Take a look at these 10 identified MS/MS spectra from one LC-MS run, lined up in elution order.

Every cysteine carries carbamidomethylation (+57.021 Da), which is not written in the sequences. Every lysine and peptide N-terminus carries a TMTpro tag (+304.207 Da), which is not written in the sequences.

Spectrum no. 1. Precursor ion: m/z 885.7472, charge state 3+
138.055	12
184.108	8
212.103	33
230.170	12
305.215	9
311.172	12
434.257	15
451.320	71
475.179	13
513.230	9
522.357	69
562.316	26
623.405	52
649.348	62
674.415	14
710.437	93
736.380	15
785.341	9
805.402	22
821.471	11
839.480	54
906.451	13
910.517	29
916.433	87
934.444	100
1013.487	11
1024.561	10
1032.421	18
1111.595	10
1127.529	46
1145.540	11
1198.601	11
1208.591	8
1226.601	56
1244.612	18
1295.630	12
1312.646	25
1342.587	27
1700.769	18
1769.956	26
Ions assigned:
451.32,y1 +K
522.36,y2 +A
623.41,y3 +T
710.44,y4 +S
839.48,y5 +E
910.52,y6 +A
1024.56,y7 +N
1111.60,y8 +S
434.26,b1 +E
562.32,b3 +GA
649.35,b4 +S
736.38,b5 +S
1032.42,b7 +S[Phospho]E
1342.59,b10 +PNV
821.47,y5-H2O
1295.63,y10-H2O
805.40,b6-H3PO4
934.44,b7-H3PO4
1145.54,b9-H3PO4
1244.61,b10-H3PO4
184.11,internal PN-CO
212.10,internal PN
311.17,internal PNV
513.23,internal PNVSD
305.22,cleaved tag
Match: EGASSS[Phospho]EPNVSDSNAESTAK
How sure: high, 95%
Close rivals: EGASS[Phospho]SEPNVSDSNAESTAK [very low, 5%]
The doubt is over which residue is modified.

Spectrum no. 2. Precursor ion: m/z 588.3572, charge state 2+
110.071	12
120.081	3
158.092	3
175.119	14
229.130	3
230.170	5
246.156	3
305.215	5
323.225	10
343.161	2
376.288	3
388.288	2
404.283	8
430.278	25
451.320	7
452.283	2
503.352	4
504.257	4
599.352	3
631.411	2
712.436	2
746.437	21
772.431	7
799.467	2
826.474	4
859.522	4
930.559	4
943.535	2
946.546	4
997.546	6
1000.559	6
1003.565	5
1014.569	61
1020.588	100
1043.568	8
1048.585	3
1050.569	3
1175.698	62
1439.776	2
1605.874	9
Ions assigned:
175.12,y1 +R
246.16,y2 +A
430.28,y4 +LA
772.43,y7 +VQD
404.28,b1 +V
503.35,b2 +V
631.41,b3 +Q
746.44,b4 +D
859.52,b5 +L
930.56,b6 +A
158.09,y1-NH3
229.13,y2-NH3
376.29,a1
343.16,internal VQD
305.22,cleaved tag
Match: VVQDLAAR
How sure: very high, 99%
Close rivals: none in contention

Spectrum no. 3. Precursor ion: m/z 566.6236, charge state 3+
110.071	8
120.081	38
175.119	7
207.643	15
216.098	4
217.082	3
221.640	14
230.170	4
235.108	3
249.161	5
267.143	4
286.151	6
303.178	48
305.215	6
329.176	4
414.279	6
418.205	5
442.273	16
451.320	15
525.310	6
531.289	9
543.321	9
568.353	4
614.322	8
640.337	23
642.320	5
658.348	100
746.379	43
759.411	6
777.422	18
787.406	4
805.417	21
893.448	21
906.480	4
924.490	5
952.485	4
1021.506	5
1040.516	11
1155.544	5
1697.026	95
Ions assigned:
175.12,y1 +R
303.18,y2 +Q
418.21,y3 +D
531.29,y4 +L
746.38,y6 +SQ
893.45,y7 +F
1040.52,y8 +F
1155.54,y9 +D
442.27,b1 +H
221.64,b1²⁺
543.32,b2 +T
658.35,b3 +D
805.42,b4 +F
952.49,b5 +F
286.15,y2-NH3
642.32,y5-NH3
525.31,b2-H2O
640.34,b3-H2O
787.41,b4-H2O
1021.51,b6-H2O
414.28,a1
777.42,a4
924.49,a5
216.10,internal SQ
217.08,internal TD
235.11,internal FS
110.07,H immonium
120.08,F immonium
305.22,cleaved tag
Match: HTDFFSQLDQR
How sure: very high, 99%
Close rivals: none in contention

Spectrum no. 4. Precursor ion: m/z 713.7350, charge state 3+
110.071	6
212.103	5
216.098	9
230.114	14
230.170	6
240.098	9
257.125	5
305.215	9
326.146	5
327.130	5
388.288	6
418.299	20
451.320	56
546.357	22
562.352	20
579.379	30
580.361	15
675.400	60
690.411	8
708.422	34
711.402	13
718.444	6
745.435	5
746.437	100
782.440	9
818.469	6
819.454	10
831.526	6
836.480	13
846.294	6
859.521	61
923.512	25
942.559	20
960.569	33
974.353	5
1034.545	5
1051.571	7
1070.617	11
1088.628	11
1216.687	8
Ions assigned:
451.32,y1 +K
579.38,y2 +Q
708.42,y3 +E
836.48,y4 +Q
923.51,y5 +S
1051.57,y6 +Q
418.30,b1 +I
546.36,b2 +Q
675.40,b3 +E
746.44,b4 +A
859.52,b5 +L
960.57,b6 +T
1088.63,b7 +Q
1216.69,b8 +Q
562.35,y2-NH3
690.41,y3-H2O
818.47,y4-H2O
819.45,y4-NH3
1034.55,y6-NH3
942.56,b6-H2O
1070.62,b7-H2O
718.44,a4
831.53,a5
212.10,internal TQ-H2O
216.10,internal QS
230.11,internal TQ
257.13,internal QQ
305.22,cleaved tag
Match: IQEALTQQSQEQK
How sure: very high, 99%
Close rivals: none in contention

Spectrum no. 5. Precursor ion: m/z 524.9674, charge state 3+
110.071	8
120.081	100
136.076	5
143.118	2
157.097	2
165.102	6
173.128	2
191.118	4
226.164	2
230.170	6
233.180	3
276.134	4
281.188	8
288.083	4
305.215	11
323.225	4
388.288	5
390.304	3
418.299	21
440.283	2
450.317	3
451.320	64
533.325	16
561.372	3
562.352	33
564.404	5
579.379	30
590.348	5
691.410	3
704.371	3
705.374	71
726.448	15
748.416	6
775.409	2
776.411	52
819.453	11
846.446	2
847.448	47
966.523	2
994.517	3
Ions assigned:
451.32,y1 +K
226.16,y1²⁺
579.38,y2 +Q
726.45,y3 +F
418.30,b1 +L
533.33,b2 +D
590.35,b3 +G
705.37,b4 +D
776.41,b5 +A
847.45,b6 +A
994.52,b7 +F
561.37,y2-H2O
966.52,y6-NH3
390.30,a1
562.35,a3
748.42,a5
819.45,a6
276.13,internal FQ
288.08,internal DGD
120.08,F immonium
305.22,cleaved tag
Match: LDGDAAFQK
How sure: very high, 99%
Close rivals: none in contention

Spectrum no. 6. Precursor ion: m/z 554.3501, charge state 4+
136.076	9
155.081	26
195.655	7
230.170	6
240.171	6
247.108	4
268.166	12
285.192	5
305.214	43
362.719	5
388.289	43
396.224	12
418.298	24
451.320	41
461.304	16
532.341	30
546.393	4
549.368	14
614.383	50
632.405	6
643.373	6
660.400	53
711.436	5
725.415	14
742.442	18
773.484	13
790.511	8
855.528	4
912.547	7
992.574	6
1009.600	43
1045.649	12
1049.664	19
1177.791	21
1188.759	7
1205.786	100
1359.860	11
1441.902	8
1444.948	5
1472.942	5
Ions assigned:
451.32,y1 +K
614.38,y2 +Y
742.44,y3 +Q
855.53,y4 +L
912.55,y5 +G
1009.60,y6 +P
1441.90,y7 +K
418.30,b1 +L
532.34,b2 +N
660.40,b3 +Q
773.48,b4 +L
1205.79,b5 +K
1359.86,b7 +PG
1472.94,b8 +L
725.42,y3-NH3
992.57,y6-NH3
643.37,b3-NH3
1188.76,b5-NH3
632.41,a3
1177.79,a5
1444.95,a8
155.08,internal PG
268.17,internal PGL
396.22,internal PGLQ
546.39,internal LK
136.08,Y immonium
305.21,cleaved tag
Match: LNQLKPGLQYK
How sure: very high, 99%
Close rivals: none in contention

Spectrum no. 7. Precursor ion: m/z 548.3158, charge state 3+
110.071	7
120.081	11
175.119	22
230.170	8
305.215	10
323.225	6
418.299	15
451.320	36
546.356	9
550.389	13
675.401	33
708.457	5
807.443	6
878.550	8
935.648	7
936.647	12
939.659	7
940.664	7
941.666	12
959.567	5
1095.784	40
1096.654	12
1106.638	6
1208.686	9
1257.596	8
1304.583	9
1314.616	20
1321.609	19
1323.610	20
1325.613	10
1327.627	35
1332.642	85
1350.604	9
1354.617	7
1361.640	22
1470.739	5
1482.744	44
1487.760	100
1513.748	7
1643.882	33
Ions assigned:
451.32,y1 +K
550.39,y2 +V
708.46,y4 +SA
418.30,b1 +L
546.36,b2 +Q
675.40,b3 +E
305.22,cleaved tag
Match: LQEMESAVK
How sure: high, 90%
Close rivals: none in contention

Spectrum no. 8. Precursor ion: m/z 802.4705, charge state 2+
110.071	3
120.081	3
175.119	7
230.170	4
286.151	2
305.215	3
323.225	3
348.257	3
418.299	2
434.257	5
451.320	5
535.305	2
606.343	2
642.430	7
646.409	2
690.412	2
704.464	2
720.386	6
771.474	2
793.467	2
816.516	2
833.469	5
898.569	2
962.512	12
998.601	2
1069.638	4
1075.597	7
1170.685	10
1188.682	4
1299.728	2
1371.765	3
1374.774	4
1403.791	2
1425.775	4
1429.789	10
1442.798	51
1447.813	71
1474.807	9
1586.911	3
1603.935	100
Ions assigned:
175.12,y1 +R
642.43,y5
771.47,y6 +E
998.60,y8 +NL
1069.64,y9 +A
1170.69,y10 +T
434.26,b1 +E
535.31,b2 +T
606.34,b3 +A
720.39,b4 +N
833.47,b5 +L
962.51,b6 +E
1075.60,b7 +L
1188.68,b8 +L
286.15,y2-NH3
793.47,precursor-H2O²⁺
1603.94,precursor
305.22,cleaved tag
Match: ETANLELLLQR
How sure: very high, 99%
Close rivals: none in contention

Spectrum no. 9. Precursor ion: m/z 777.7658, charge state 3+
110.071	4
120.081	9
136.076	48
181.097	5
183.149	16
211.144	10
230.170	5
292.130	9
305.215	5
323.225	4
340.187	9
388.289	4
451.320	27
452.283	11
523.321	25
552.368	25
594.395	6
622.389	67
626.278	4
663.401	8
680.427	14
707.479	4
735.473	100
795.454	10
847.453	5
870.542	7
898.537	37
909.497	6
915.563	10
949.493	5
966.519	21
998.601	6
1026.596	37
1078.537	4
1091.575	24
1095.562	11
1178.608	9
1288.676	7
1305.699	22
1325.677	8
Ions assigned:
451.32,y1 +K
552.37,y2 +T
680.43,y3 +Q
795.45,y4 +D
909.50,y5 +N
966.52,y6 +G
1095.56,y7 +E
1305.70,y9 +PL
452.28,b1 +F
523.32,b2 +A
622.39,b3 +V
735.47,b4 +L
898.54,b5 +Y
1026.60,b6 +Q
663.40,y3-NH3
949.49,y6-NH3
1078.54,y7-NH3
1288.68,y9-NH3
594.40,a3
707.48,a4
870.54,a5
998.60,a6
183.15,internal PL-CO
211.14,internal PL
292.13,internal YQ
340.19,internal PLE
626.28,internal PLEGND
120.08,F immonium
136.08,Y immonium
305.22,cleaved tag
Match: FAVLYQPLEGNDQTK
How sure: very high, 99%
Close rivals: none in contention

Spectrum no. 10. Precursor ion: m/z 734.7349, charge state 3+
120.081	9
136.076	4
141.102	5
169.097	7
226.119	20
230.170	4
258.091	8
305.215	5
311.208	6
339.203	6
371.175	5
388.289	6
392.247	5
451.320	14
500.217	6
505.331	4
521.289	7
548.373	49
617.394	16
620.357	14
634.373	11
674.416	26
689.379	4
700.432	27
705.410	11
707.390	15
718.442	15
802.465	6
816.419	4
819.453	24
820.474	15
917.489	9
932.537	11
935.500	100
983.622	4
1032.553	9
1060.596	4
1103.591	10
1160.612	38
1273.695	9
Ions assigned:
451.32,y1 +K
548.37,y2 +P
816.42,y4 +TS[Phospho]
392.25,b1 +S
505.33,b2 +L
620.36,b3 +D
707.39,b4 +S
820.47,b5 +L
935.50,b6 +D
1032.55,b7 +P
1103.59,b8 +A
1160.61,b9 +G
1273.70,b10 +L
617.39,y3-H3PO4
718.44,y4-H3PO4
689.38,b4-H2O
802.47,b5-H2O
917.49,b6-H2O
141.10,internal PA-CO
169.10,internal PA
226.12,internal PAG
339.20,internal PAGL
305.22,cleaved tag
Match: SLDSLDPAGLLTS[Phospho]PK
How sure: very high, 98%
Close rivals: none in contention

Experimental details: Source species: Rattus norvegicus. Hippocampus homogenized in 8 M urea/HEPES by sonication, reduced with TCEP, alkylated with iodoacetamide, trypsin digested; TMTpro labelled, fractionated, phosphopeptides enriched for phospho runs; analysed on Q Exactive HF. Sample conditions: material: hippocampus; time: young adult (8 weeks old at start); tmt mix: ethanol gavage and water gavage rats; fraction: 1. Peptides were generated by digestion with trypsin. Instrument of acquisition: Q Exactive HF.